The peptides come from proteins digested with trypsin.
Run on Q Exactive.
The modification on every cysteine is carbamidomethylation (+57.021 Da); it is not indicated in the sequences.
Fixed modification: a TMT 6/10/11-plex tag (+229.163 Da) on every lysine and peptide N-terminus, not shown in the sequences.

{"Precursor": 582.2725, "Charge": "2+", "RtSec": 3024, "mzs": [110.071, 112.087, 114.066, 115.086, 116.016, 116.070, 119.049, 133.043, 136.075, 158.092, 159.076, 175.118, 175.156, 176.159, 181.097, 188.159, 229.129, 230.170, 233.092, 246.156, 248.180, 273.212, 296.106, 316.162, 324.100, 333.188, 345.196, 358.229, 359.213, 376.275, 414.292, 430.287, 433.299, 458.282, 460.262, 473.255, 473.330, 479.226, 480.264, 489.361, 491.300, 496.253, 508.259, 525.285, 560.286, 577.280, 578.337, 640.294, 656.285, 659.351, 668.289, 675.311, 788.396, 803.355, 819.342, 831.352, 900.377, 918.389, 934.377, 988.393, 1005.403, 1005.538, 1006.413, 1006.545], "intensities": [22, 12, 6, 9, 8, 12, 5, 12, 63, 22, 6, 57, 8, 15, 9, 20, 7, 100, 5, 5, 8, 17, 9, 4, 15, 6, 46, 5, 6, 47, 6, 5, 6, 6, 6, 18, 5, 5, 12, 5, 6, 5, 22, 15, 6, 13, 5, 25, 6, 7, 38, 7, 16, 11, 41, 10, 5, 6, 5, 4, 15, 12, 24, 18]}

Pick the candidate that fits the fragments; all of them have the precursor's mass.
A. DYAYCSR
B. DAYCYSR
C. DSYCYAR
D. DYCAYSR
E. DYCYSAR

E, namely DYCYSAR.

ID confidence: 99%
Peak identities: 112.09 Imm-R-NH3 | 133.04 Imm-C(cam) | 136.08 Imm-Y | 158.09 y_1-NH3 | 175.12 y_1 | 229.13 y_2-NH3 | 230.17 tag ion | 246.16 y_2 | 316.16 y_3-NH3 | 333.19 y_3 | 345.20 b_1 | 479.23 y_4-NH3 | 480.26 a_2 | 496.25 y_4 | 508.26 b_2 | 640.29 a_3 | 656.29 y_5 | 668.29 b_3 | 803.36 a_4 | 819.34 y_6 | 831.35 b_4 | 900.38 b_5-H2O | 918.39 b_5